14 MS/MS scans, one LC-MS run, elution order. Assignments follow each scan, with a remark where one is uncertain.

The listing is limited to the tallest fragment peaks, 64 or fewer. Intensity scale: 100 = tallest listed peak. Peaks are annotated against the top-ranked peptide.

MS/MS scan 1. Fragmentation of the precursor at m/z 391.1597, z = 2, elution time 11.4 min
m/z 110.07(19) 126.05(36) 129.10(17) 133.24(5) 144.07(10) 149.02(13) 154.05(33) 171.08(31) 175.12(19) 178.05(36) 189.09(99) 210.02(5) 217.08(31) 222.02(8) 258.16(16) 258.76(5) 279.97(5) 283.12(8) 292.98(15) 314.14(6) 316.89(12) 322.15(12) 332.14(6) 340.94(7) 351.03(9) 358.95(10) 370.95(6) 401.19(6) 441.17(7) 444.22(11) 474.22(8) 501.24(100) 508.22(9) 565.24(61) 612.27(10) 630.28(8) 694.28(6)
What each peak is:
ion	m/z
y1	175.12
y2	322.15
y4	508.22
y5	565.24
y5(2+)	283.12
y6	694.28
b2	217.08
y2-CH4SO	258.16
y4-CH4SO	444.22
y5-CH4SO	501.24
y6-CH4SO	630.28
a2	189.09
Shortlist:
#1 SEGGEM[+15.9949]R 99%
Share of listed intensity explained: 54%
Residues whose order the peaks leave open: G4-E5

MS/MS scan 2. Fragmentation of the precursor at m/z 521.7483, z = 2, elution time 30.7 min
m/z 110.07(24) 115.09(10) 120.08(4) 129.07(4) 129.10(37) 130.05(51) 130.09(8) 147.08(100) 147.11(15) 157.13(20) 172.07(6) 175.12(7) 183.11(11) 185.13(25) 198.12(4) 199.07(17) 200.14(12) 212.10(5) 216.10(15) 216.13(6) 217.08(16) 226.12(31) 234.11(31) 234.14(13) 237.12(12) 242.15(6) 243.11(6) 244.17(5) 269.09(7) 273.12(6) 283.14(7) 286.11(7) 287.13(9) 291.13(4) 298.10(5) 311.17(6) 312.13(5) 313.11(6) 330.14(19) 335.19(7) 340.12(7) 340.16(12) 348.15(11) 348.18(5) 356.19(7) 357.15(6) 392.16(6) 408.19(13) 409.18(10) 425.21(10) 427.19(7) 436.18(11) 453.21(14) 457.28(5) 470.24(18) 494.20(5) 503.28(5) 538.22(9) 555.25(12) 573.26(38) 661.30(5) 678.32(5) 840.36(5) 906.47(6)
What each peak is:
ion	m/z
y1	147.08
y2	234.11
y3	291.13
y4	348.15
y6	573.26
b2	185.13
b3	242.15
b4	356.19
b5	470.24
y1-H2O	129.07
y1-NH3	130.05
y2-H2O	216.10
y2-NH3	217.08
y3-H2O	273.12
y4-H2O	330.14
y6-H2O	555.25
y9-H2O	840.36
b5-NH3	453.21
b7-NH3	678.32
a2	157.13
internal GN	172.07
internal PQ-CO	198.12
internal NP	212.10
internal PQ	226.12
internal AGN	243.11
internal PQG	283.14
internal GNN	286.11
internal NPQ	340.16
internal AGNN	357.15
internal PQGGS	427.19
Shortlist:
#1 LAGNNPQGGSQ 99%
Share of listed intensity explained: 61%
Residues whose order the peaks leave open: L1-A2, P6-Q7

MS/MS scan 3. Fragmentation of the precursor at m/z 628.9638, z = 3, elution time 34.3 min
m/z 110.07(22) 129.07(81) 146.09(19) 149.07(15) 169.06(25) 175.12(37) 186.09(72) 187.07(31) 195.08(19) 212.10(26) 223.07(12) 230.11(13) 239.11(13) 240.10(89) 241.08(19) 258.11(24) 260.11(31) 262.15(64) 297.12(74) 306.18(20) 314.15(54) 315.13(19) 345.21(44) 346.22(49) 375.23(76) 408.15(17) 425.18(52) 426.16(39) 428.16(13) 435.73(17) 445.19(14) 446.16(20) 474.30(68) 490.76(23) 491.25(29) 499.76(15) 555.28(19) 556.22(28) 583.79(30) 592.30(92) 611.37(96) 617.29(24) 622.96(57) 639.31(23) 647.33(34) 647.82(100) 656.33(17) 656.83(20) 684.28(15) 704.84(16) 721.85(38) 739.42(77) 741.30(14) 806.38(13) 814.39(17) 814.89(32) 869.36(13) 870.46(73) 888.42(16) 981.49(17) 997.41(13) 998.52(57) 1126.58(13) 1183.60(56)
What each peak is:
ion	m/z
y1	175.12
y2	262.15
y3	375.23
y4	474.30
y5	611.37
y5(2+)	306.18
y6	739.42
y7	870.46
y7(2+)	435.73
y8	998.52
y8(2+)	499.76
y9	1126.58
y10	1183.60
y10(2+)	592.30
y11(2+)	656.33
y12(2+)	721.85
y14(2+)	814.39
b2	258.11
b3	315.13
y8-NH3	981.49
y8-H2O(2+)	490.76
y8-NH3(2+)	491.25
y9-NH3(2+)	555.28
y10-NH3(2+)	583.79
y11-H2O(2+)	647.33
y11-NH3(2+)	647.82
b2-H2O	240.10
b2-NH3	241.08
b3-H2O	297.12
b4-H2O	425.18
b4-NH3	426.16
b5-H2O	556.22
b6-H2O	684.28
b7-H2O	741.30
b8-H2O	869.36
b9-H2O	997.41
a2	230.11
precursor-H2O(3+)	622.96
internal GQ	186.09
internal Q[+0.9840]G	187.07
internal QM	260.11
internal QGQ	314.15
internal GQMQ	445.19
Imm-H	110.07
y11(2+) 13C	656.83
y14(2+) 13C	814.89
Shortlist:
#1 QQ[+0.9840]GQMQGQQMQHVISR 80%
#2 Q[+0.9840]QGQMQGQQMQHVISR 15%

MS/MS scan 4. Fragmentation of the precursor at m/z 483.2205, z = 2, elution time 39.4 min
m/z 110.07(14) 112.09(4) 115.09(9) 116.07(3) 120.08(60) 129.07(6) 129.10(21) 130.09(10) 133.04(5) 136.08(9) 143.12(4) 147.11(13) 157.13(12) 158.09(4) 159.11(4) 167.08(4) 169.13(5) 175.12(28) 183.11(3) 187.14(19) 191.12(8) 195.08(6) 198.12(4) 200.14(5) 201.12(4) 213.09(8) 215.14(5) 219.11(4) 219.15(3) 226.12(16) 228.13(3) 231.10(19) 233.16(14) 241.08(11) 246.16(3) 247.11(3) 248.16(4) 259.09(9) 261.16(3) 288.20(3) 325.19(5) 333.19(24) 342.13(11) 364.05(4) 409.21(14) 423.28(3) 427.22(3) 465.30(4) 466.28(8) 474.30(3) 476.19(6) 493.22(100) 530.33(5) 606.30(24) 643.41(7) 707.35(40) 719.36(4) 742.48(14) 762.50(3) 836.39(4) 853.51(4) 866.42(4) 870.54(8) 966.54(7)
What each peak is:
ion	m/z
y1	175.12
y2	246.16
y3	333.19
y4	493.22
y4(2+)	247.11
y5	606.30
y6	707.35
y7	836.39
b2	259.09
y1-NH3	158.09
y4-NH3	476.19
b2-H2O	241.08
b3-H2O	342.13
a2	231.10
internal TI-CO	187.14
internal TI	215.14
Imm-R-NH3	112.09
Imm-C(cam)	133.04
Shortlist:
#1 EETIC[+57.0215]SAR 99%
Share of listed intensity explained: 47%
Residues whose order the peaks leave open: none

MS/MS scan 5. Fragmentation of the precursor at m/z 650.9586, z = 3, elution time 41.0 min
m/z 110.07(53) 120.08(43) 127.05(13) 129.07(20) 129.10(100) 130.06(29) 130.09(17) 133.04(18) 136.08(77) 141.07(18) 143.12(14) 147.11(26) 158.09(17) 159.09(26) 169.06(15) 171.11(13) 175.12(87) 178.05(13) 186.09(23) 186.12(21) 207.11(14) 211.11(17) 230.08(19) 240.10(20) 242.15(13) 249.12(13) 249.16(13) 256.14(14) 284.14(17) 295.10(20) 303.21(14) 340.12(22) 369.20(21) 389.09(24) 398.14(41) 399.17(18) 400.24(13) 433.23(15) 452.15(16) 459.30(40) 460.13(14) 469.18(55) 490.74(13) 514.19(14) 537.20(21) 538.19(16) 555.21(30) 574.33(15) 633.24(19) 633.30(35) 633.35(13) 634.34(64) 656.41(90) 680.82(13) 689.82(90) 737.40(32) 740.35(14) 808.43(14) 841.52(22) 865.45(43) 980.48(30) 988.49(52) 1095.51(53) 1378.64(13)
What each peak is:
ion	m/z
y1	147.11
y2	303.21
y4	459.30
y5	574.33
y6	737.40
y6(2+)	369.20
y7	808.43
y8	865.45
y8(2+)	433.23
y9	980.48
y9(2+)	490.74
y10	1095.51
y12	1378.64
y12(2+)	689.82
y13(2+)	740.35
b2	186.09
y1-H2O	129.10
y1-NH3	130.09
y12-H2O(2+)	680.82
b2-NH3	169.06
b4-H2O	340.12
b7-H2O	555.21
a2	158.09
internal GGN[+0.9840]	230.08
internal PWD	399.17
internal PWDD	514.19
Imm-Y	136.08
Imm-W	159.09
Shortlist:
#1 QGGN[+0.9840]GGTPWDDGAYDGVRK 75%
#2 QGGNGGTPWDDGAYDGVRK at M+1 10%

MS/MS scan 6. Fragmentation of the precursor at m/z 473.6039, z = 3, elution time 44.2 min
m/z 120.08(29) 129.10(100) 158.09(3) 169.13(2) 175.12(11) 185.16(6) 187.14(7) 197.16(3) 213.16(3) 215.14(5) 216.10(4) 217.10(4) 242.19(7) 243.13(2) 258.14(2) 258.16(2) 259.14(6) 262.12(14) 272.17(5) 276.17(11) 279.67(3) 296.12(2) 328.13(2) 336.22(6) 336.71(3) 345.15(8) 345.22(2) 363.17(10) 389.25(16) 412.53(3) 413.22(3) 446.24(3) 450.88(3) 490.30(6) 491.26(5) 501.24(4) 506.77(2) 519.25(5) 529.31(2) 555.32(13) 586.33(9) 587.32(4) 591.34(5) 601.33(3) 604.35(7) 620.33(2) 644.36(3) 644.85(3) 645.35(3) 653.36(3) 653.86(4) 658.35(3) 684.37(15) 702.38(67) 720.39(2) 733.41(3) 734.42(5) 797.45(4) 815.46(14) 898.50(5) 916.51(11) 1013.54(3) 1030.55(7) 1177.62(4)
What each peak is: no assignments
Shortlist: unidentified

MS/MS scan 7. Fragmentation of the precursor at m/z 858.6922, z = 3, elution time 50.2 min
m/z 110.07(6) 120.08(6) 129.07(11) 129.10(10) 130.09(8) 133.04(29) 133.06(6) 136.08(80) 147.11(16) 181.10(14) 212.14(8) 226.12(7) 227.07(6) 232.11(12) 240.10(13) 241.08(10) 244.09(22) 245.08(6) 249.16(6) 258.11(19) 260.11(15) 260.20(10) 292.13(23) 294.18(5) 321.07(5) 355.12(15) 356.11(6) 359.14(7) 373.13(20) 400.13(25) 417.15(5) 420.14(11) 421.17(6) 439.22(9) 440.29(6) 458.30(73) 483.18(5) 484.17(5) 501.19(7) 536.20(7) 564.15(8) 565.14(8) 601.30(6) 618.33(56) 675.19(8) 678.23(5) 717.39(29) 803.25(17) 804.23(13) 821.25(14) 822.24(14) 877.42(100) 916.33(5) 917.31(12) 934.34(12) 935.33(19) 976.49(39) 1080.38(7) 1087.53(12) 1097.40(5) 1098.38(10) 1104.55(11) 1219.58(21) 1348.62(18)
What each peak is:
ion	m/z
y1	147.11
y2	260.20
y4	458.30
y5	618.33
y6	717.39
y7	877.42
y7(2+)	439.22
y8	976.49
y9	1104.55
y10	1219.58
y11	1348.62
b2	258.11
b6	821.25
b7	934.34
b8	1097.40
y1-H2O	129.10
y1-NH3	130.09
y4-H2O	440.29
y5-NH3	601.30
y9-NH3	1087.53
b2-H2O	240.10
b2-NH3	241.08
b3-H2O	400.13
b5-NH3	675.19
b6-H2O	803.25
b6-NH3	804.23
b7-H2O	916.33
b7-NH3	917.31
b8-NH3	1080.38
internal ED-H2O	227.07
internal VC[+57.0215]-CO	232.11
internal NE	244.09
internal ED	245.08
internal VC[+57.0215]	260.11
internal YQ	292.13
internal C[+57.0215]C[+57.0215]	321.07
internal QED-H2O	355.12
internal C[+57.0215]PT	359.14
internal QED	373.13
internal C[+57.0215]VC[+57.0215]	420.14
internal YQE	421.17
internal QEDQ	501.19
internal YQED	536.20
internal C[+57.0215]C[+57.0215]NE	564.15
Imm-C(cam)	133.04
Imm-Y	136.08
Shortlist:
#1 EQC[+57.0215]C[+57.0215]NELYQEDQVC[+57.0215]VC[+57.0215]PTLK at M+1 45%
#2 EQC[+57.0215]C[+57.0215]N[+0.9840]ELYQEDQVC[+57.0215]VC[+57.0215]PTLK 20%
#3 EQC[+57.0215]C[+57.0215]NELYQ[+0.9840]EDQVC[+57.0215]VC[+57.0215]PTLK 20%
#4 something else 15%

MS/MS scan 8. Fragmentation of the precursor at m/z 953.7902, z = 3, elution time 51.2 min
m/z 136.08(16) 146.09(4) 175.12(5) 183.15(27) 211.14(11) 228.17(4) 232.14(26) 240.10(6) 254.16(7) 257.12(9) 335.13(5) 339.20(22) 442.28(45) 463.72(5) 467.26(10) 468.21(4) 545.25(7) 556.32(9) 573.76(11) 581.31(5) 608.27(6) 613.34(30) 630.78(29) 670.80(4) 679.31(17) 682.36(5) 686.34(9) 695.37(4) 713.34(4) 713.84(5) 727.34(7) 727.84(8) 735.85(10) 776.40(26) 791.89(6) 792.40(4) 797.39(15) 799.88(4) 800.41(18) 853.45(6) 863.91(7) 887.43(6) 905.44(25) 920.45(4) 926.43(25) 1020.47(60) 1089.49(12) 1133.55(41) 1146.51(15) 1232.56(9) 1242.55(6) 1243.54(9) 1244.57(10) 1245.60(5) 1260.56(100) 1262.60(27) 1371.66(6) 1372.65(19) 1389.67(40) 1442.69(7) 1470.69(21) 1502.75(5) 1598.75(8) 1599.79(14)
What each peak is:
ion	m/z
y1	175.12
y2	232.14
y4	442.28
y5	556.32
y6	613.34
y7	776.40
y8	905.44
y9	1020.47
y10	1133.55
y12	1389.67
y13	1502.75
y14(2+)	800.41
b2	254.16
b6	581.31
b7	682.36
b8	797.39
b9	926.43
b9(2+)	463.72
b10	1089.49
b10(2+)	545.25
b11	1146.51
b11(2+)	573.76
b12	1260.56
b12(2+)	630.78
b13(2+)	679.31
b14	1470.69
b14(2+)	735.85
b15	1598.75
b15(2+)	799.88
b16(2+)	863.91
b17(2+)	920.45
y8-H2O	887.43
y12-H2O	1371.66
y12-NH3	1372.65
y12-H2O(2+)	686.34
y14-NH3(2+)	791.89
b12-H2O	1242.55
b12-NH3	1243.54
b13-NH3(2+)	670.80
b14-NH3(2+)	727.34
a12	1232.56
a14	1442.69
internal PI-CO	183.15
internal PI	211.14
internal QQ	257.12
internal YGN	335.13
internal PIQ	339.20
internal PIQQ	467.26
internal PIQQLD	695.37
Imm-Y	136.08
b14-NH3(2+) 13C	727.84
Shortlist:
#1 RPGAQATDEYGNPIQQLDEYGNPIGR 99%
Share of listed intensity explained: 89%
Residues whose order the peaks leave open: R1-P2, G3-A6, P23-I24

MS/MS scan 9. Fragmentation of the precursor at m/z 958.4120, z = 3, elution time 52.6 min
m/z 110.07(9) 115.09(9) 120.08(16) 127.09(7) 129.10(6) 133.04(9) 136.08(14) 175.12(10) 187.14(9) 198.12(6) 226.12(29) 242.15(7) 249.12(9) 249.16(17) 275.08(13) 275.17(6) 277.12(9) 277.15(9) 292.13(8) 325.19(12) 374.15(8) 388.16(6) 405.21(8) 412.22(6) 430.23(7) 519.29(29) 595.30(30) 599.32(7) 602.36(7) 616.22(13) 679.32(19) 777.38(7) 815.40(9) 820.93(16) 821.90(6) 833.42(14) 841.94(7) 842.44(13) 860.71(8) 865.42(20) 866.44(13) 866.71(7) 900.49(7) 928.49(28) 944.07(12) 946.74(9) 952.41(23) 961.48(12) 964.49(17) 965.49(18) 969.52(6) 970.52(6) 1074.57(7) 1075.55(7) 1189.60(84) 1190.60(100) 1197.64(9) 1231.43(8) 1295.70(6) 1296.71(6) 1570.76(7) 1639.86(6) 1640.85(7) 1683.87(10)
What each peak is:
ion	m/z
y1	175.12
y6	602.36
y8	833.42
y9	961.48
y10	1074.57
y15(2+)	821.90
b2	277.12
b10	1231.43
a2	249.12
precursor-H2O(3+)	952.41
Imm-H	110.07
Imm-F	120.08
Imm-C(cam)	133.04
Shortlist:
#1 FEAGQMEVWDHTSNELQC[+57.0215]AGVTVAR, carrying a calcium ion in place of two protons (+37.947 Da) at an undetermined site 40%
#2 something else 60%

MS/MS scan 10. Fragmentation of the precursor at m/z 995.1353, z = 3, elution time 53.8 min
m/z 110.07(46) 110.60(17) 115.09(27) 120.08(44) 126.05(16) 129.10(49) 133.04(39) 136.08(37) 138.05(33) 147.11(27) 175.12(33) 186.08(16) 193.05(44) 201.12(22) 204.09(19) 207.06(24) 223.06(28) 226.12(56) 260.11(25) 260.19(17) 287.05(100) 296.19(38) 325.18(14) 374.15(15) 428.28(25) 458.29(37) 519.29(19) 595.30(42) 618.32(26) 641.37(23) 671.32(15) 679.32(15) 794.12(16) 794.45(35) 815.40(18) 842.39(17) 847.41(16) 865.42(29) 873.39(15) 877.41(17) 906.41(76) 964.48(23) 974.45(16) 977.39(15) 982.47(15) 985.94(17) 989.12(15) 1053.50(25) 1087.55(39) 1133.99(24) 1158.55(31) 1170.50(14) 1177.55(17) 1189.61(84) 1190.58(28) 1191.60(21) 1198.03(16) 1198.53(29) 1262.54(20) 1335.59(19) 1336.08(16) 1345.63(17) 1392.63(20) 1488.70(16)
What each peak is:
ion	m/z
y1	147.11
y2	260.19
y4	428.28
y7	847.41
y18(2+)	1133.99
y19(2+)	1198.03
y21(2+)	1335.59
b2	201.12
b7	877.41
b19(2+)	1198.53
y1-H2O	129.10
y10-H2O	1158.55
b3-H2O	296.19
precursor-H2O(3+)	989.12
Imm-F	120.08
Imm-C(cam)	133.04
Shortlist:
#1 VTLFQQC[+57.0215]C[+57.0215]N[+0.9840]ELRQEDTIC[+57.0215]VC[+57.0215]PALK 40%
#2 VTLFQQC[+57.0215]C[+57.0215]NELRQ[+0.9840]EDTIC[+57.0215]VC[+57.0215]PALK 20%
#3 VTLFQQC[+57.0215]C[+57.0215]NELRQEDTIC[+57.0215]VC[+57.0215]PALK at M+1 10%
#4 something else 30%

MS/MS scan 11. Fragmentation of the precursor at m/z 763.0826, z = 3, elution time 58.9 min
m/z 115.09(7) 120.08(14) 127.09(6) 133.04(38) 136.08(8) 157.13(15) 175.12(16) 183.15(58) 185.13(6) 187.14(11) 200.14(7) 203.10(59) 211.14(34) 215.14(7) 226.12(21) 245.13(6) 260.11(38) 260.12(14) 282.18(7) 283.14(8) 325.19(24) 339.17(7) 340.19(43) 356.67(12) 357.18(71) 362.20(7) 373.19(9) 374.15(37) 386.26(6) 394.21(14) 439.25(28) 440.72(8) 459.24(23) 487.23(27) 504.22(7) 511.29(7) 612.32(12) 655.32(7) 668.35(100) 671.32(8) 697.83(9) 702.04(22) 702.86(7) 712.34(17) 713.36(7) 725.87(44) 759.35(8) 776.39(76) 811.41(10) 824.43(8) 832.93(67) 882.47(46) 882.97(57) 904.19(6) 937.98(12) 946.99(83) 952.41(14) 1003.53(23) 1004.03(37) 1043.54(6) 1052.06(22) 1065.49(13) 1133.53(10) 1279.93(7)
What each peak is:
ion	m/z
y1	175.12
y11(2+)	668.35
y12(2+)	725.87
y13(2+)	776.39
y14(2+)	832.93
y15(2+)	882.47
y16(2+)	946.99
y17(2+)	1003.53
y18(2+)	1052.06
b2	185.13
b3	282.18
y16-H2O(2+)	937.98
y18-NH3(2+)	1043.54
a2	157.13
internal PLE	340.19
internal PLEV	439.25
Imm-Y	136.08
y15(2+) 13C	882.97
y17(2+) 13C	1004.03
Shortlist:
#1 ALPLEVLTN[+0.9840]AYQISLEEARR 85%
#2 something else 15%
Share of listed intensity explained: 48%
Residues whose order the peaks leave open: A1-L2, A10-R19

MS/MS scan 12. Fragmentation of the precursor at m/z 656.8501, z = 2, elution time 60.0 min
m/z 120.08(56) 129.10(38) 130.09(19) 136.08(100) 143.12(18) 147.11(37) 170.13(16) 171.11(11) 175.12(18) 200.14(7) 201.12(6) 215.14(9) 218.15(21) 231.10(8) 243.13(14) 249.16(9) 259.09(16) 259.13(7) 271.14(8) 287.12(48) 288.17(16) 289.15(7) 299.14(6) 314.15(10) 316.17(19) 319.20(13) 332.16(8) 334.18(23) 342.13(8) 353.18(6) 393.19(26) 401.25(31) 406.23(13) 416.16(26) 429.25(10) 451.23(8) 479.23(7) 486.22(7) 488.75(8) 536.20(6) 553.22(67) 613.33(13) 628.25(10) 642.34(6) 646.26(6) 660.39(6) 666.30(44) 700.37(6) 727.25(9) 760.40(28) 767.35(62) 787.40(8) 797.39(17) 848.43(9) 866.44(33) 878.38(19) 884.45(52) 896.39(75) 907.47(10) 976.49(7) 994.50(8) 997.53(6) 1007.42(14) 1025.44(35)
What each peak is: no assignments
Shortlist: not identified

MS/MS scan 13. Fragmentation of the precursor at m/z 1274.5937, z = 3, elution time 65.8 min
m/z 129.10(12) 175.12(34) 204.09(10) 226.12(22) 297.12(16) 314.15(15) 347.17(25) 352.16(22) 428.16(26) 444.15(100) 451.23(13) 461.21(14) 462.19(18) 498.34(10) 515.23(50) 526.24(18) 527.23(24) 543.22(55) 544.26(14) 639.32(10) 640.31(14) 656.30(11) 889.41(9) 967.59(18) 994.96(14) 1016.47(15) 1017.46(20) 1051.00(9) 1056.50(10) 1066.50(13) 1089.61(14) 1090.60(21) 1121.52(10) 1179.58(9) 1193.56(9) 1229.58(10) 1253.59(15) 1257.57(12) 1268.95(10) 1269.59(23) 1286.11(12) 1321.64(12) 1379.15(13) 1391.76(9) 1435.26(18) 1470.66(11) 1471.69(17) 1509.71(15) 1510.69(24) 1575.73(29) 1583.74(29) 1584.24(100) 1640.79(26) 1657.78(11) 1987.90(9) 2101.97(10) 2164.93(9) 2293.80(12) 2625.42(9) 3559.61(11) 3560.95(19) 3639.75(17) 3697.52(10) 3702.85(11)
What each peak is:
ion	m/z
y1	175.12
y3	347.17
y4	461.21
y9	1016.47
y14	1509.71
y18	1987.90
y19(2+)	1051.00
b3	314.15
b11	1269.59
b3-NH3	297.12
b4-NH3	444.15
b5-NH3	543.22
b6-NH3	656.30
b9-H2O	1066.50
precursor-NH3(3+)	1268.95
internal PQWN	526.24
Shortlist:
#1 QNAM[+15.9949]VLPQWNAN[-17.0265]ANAVLYVTDGEAHVQVVNDNGDR 10%
#2 QNAM[+15.9949]VLPQWNANAN[-17.0265]AVLYVTDGEAHVQVVNDNGDR 10%
#3 QN[-17.0265]AM[+15.9949]VLPQWNANANAVLYVTDGEAHVQVVNDNGDR 5%
#4 QNAM[+15.9949]VLPQWN[-17.0265]ANANAVLYVTDGEAHVQVVNDNGDR 5%
#5 something else 70%

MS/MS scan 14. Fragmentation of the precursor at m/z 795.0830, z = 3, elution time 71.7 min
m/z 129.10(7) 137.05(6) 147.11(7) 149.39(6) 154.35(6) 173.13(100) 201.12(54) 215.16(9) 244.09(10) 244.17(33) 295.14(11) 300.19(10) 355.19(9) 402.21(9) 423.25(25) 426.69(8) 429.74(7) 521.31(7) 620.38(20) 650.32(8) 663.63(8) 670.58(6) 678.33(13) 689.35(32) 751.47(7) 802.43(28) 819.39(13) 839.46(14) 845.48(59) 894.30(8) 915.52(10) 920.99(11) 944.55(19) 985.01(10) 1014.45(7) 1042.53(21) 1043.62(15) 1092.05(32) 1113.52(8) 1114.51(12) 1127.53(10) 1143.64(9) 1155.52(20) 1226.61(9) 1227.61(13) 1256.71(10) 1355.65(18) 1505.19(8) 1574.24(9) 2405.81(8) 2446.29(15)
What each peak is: no assignments
Shortlist: no peptide assigned

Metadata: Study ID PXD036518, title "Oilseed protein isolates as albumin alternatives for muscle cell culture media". The study tests bulk oilseed protein isolates from rapeseed, cottonseed and soybean as cheap replacements for recombinant albumin in serum-free media for bovine muscle stem cells. The isolates were characterized by shotgun proteomics to relate their protein composition to their function in culture. Sample details: organism: Brassica napus; material: rapeseed protein isolate; extract: alkaline extraction, acid precipitation, soluble at pH 7.2, ultrafiltration 3 kDa. Peptides were generated by digestion with trypsin. Fragmentation by HCD; spectra measured on Orbitrap Exploris 480.